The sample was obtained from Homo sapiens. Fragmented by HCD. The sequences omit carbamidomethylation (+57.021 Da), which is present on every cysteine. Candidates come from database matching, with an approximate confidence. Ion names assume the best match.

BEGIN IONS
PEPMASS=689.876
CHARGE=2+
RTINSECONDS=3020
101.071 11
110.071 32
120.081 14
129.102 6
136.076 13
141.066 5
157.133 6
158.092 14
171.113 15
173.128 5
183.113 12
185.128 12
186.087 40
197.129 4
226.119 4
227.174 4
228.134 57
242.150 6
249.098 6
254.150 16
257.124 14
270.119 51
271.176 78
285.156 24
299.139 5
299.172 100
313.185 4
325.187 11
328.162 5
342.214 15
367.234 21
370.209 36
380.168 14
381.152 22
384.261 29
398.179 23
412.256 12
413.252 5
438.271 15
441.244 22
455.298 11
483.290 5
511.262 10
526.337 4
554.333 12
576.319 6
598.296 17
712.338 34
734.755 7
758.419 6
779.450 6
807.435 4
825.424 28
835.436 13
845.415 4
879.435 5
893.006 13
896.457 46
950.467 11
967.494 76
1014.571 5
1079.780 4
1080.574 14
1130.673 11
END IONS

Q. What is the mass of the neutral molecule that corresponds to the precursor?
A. Subtract 1.00728 from the m/z and multiply the result by 2: 1377.737 Da.

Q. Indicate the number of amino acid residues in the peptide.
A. Length: 14 residues.

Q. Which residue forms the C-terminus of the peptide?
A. That is asparagine (N).

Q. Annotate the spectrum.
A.
270.119	y2
398.179	y3
511.262	y4
598.296	y5
712.338	y6
825.424	y7
896.457	y8
967.494	y9
1080.574	y10
576.319	y11++
171.113	b2
228.134	b3
299.172	b4
412.256	b5
483.290	b6
554.333	b7
380.168	y3-H2O
381.152	y3-NH3
879.435	y8-NH3
950.467	y9-NH3
271.176	a4
384.261	a5
455.298	a6
526.337	a7
157.133	internal AI-CO
185.128	internal AI
186.087	internal GGA
242.150	internal IQ
313.185	internal GAIA
370.209	internal AAIN
101.071	imm(Q)
110.071	imm(H)

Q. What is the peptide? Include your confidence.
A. LGGAIAAINSIQHN (99%)

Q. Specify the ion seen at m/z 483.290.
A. Peak at m/z 483.290, assigned b6: the first 6 residues (LGGAIA), charge 1+.

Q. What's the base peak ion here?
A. The peak at m/z 299.172 comes from b4, that is, the first 4 residues (LGGA), charge 1+.

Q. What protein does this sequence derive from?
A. Glycosyltransferase 8 domain-containing protein 1 (GLT8D1, Q68CQ7), residues 77 to 90.